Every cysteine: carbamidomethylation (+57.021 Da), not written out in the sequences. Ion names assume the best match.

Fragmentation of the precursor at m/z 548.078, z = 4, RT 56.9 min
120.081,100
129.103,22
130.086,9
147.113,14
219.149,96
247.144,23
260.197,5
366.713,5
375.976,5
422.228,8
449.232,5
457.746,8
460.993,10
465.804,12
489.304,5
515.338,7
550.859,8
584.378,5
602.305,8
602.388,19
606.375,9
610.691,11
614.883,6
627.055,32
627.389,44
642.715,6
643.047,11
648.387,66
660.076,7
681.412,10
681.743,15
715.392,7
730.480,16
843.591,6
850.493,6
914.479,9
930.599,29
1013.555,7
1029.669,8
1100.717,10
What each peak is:
y1 +K 147.11
y2 +L 260.20
y4 +QT 489.30
y5 +I 602.39
y6 +K 730.48
y8 +SL 930.60
y8++ 465.80
y9 +V 1029.67
y9++ 515.34
y10++ +A 550.86
y11++ +Q 614.88
y16+++ 610.69
y17+++ +L 648.39
y18+++ +V 681.41
b2 +FV 247.14
y1-H2O 129.10
y1-NH3 130.09
y5-H2O 584.38
y11-NH3++ 606.38
a2 219.15
imm F 120.08
y18+++ 13C 681.74
Hits: {"FVLM(+15.99)RANIQAVSLKIQTLK": "almost certain"}
Modifications: oxidation on M4 | Chemical formula: C99H173N27O26S | Calculated mass: 2188.2766 Da | Bonds covered: 12 of 18 | Protein match: Charged multivesicular body protein 2a (CHMP2A, O43633) | Position in protein: 76-94 | Organism: Homo sapiens | Precursor neutral mass: 2188.283 Da | Order not fixed by the main ion series: M4-I8, S12-L13, Q16-T17

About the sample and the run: Organism of origin: Homo sapiens. The protease used was trypsin. Fragmented using HCD.